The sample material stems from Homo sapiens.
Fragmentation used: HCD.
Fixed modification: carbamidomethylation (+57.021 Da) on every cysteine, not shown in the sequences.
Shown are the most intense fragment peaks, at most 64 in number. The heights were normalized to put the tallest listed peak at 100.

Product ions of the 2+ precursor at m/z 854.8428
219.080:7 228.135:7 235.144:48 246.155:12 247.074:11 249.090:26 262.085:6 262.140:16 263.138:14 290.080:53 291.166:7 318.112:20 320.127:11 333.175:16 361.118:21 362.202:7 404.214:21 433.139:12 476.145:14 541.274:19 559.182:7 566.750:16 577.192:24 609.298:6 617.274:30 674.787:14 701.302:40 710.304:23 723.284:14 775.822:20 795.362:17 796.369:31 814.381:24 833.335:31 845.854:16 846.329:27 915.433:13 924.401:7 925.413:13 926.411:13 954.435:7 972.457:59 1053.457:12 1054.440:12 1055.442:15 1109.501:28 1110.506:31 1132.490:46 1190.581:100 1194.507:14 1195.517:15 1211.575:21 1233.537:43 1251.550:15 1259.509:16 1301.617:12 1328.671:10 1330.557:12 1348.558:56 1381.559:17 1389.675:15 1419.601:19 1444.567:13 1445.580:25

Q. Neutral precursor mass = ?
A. Mass (neutral) 1707.671 Da, computed as (m/z − 1.00728) × 2.

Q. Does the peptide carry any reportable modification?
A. Modified: yes (carbamylation on the N-terminus).

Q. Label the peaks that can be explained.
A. 972.457 y9, 1348.558 y12, 290.080 b2, 1132.490 y10, 1233.537 y11, 701.302 y6, 796.369 y7-H2O, 617.274 y11 2+, 846.329 p-NH3 2+, 814.381 y7, 577.192 b5, 710.304 y13 2+, 361.118 b3, 404.214 y4, 318.112 int. MAD, 775.822 y14 2+, 541.274 y5, 1419.601 y13, 566.750 y10 2+, 262.140 y2, 333.175 y3, 476.145 b4, 674.787 y12 2+, 915.433 y8, 1330.557 y12-H2O, 559.182 b5-H2O, 954.435 y9-H2O, 262.085 a2

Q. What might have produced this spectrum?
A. [Carbamyl]-DMADTCGTICHAADK, probability 0.99

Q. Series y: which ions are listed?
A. y2, y3, y4, y5, y6, y7, y8, y9, y10, y11, y12, y13 and y14.